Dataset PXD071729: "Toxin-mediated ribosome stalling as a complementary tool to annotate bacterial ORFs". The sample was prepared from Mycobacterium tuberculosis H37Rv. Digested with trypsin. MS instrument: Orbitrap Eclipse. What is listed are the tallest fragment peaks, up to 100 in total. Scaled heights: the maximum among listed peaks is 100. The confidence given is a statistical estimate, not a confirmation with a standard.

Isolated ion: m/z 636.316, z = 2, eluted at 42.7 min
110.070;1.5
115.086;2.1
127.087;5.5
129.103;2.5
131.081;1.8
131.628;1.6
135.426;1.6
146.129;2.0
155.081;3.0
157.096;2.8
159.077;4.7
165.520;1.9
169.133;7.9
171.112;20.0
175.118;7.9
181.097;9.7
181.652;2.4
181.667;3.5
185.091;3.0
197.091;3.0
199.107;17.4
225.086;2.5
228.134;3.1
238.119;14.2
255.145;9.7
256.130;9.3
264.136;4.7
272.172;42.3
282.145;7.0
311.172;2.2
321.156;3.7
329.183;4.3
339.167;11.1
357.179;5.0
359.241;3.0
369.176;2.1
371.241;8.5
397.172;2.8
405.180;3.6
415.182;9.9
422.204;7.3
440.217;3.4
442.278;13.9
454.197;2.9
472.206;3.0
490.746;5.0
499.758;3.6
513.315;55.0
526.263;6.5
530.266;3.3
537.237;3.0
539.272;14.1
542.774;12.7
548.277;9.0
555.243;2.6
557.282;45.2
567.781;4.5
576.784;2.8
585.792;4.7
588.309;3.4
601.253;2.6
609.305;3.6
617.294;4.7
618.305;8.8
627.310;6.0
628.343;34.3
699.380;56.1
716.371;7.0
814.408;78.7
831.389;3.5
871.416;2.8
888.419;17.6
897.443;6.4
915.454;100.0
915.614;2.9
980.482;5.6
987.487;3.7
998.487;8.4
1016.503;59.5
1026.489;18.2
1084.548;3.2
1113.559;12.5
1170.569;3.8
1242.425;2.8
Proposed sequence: TGPTTDADAAVPR, 99%
Modified residues: none | Calculated monoisotopic mass: 1270.6153 Da | Cleavages seen: 12 of 12 | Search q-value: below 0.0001 | Source protein: Transcriptional regulatory protein PdtaR (pdtaR, P9WGM3) | Observed mass: 1270.617 Da
Fragment ions: 127.087 internal GP-28, 131.081 a2, 155.081 internal GP, 159.077 b2, 171.112 internal AV, 175.118 y1, 181.097 internal PT-18, 199.107 internal PT, 228.134 a3, 238.119 b3-18, 255.145 y2-17, 256.130 b3, 272.172 y2, 329.183 a4, 339.167 b4-18, 357.179 b4, 371.241 y3, 415.182 internal PTTD, 440.217 b5-18, 442.278 y4, 513.315 y5, 548.277 y11-18^2, 555.243 b6-18, 557.282 y11^2, 576.784 y12-18^2, 585.792 y12^2, 627.310 p-18^2, 628.343 y6, 699.380 y7, 814.408 y8, 897.443 y9-18, 915.454 y9, 998.487 y10-18, 1016.503 y10, 1113.559 y11, 1170.569 y12